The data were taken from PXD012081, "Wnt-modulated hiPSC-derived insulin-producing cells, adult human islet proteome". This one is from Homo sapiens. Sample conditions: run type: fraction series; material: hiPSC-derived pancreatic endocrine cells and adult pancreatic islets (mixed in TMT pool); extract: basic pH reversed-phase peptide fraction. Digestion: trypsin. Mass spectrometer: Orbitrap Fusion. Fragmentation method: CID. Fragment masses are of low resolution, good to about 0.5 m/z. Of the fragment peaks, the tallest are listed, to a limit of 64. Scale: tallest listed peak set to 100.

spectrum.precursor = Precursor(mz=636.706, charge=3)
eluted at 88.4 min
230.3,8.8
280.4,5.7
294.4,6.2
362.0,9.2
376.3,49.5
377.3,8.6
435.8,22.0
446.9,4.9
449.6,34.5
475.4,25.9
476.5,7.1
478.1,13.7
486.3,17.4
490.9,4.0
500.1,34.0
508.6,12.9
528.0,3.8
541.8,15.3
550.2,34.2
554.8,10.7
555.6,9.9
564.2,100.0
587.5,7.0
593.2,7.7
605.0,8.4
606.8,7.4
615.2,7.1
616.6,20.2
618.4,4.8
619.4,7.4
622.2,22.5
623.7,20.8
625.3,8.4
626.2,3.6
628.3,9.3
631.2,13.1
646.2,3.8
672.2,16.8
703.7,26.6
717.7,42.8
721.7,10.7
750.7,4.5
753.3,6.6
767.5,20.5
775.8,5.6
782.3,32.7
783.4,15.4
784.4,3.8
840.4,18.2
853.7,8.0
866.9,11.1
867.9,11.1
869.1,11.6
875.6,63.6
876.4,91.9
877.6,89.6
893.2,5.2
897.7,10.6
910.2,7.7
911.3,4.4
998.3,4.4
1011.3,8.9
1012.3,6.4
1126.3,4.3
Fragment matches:
376.3 → y1
475.4 → y2
782.3 → y4
587.5 → b1
294.4 → b1++
750.7 → b2
897.7 → b3
449.6 → b3++
500.1 → b4++
564.2 → b5++
717.7 → b7++
618.4 → y3-NH3
490.9 → b4-H2O++
554.8 → b5-H2O++
377.3 → y1 M+1
476.5 → y2 M+1
783.4 → y4 M+1
Top hit: [TMT6plex]-K[TMT6plex]YFTQFC[Carbamidomethyl]VK[TMT6plex]
Certainty: near certain
PTMs: a TMT 6/10/11-plex tag on the N-terminus, a TMT 6/10/11-plex tag on K1, carbamidomethylation on C7 and a TMT 6/10/11-plex tag on K9 | Elemental formula: C82[13C]12H145N16[15N]3O20S | Intensity explained: 35% | Protein's organism: Homo sapiens | Order not shown by the fragments: F6-C7